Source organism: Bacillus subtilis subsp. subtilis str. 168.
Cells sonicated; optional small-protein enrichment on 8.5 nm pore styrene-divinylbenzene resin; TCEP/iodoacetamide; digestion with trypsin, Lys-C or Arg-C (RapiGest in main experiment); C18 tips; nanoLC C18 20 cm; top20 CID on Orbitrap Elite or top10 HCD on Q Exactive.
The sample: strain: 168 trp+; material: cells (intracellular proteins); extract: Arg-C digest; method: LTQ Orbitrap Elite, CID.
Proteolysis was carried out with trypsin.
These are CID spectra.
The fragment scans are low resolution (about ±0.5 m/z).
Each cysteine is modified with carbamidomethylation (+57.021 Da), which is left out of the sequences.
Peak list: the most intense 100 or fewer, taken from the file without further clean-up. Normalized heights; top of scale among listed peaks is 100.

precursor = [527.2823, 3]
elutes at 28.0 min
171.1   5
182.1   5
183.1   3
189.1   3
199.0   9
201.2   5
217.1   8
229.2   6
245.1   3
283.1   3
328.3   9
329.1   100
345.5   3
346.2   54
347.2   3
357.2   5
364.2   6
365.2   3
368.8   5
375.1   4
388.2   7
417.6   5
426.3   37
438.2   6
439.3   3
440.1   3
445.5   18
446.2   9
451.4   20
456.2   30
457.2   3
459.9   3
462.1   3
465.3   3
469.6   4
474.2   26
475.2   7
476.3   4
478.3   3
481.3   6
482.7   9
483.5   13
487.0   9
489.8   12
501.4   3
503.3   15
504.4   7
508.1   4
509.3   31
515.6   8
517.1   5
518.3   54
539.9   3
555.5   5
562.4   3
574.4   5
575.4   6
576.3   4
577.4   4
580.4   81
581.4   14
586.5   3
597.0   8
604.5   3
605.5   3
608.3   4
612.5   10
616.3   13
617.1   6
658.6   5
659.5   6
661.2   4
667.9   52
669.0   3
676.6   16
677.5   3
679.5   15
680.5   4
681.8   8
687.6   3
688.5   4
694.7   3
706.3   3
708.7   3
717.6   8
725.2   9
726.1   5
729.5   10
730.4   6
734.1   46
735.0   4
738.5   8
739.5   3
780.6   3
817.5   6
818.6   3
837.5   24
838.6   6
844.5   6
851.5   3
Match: LDQNHKDLLDGIAK
Confidence in the match: near certain
Bonds covered: 10 of 13
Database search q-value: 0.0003
Species: Bacillus subtilis
Precursor neutral mass: 1578.825 Da
Cleavage: one end was not made by the enzyme
Residues the ladder does not order: N4-H5, G11-I12, A13-K14
Marked peaks:
229.2 b2
329.1 a3
357.2 b3
388.2 y4
426.3 b7^2+
451.4 y12^3+
482.7 b8^2+
487.0 y9^2+
489.8 y13^3+
503.3 y5
597.0 b10^2+
608.3 b5
612.5 y11^2+
616.3 y6
617.1 y6 13C
676.6 y12^2+
681.8 b12^2+
729.5 y7
730.4 y7 13C
734.1 y13^2+
844.5 y8
851.5 b7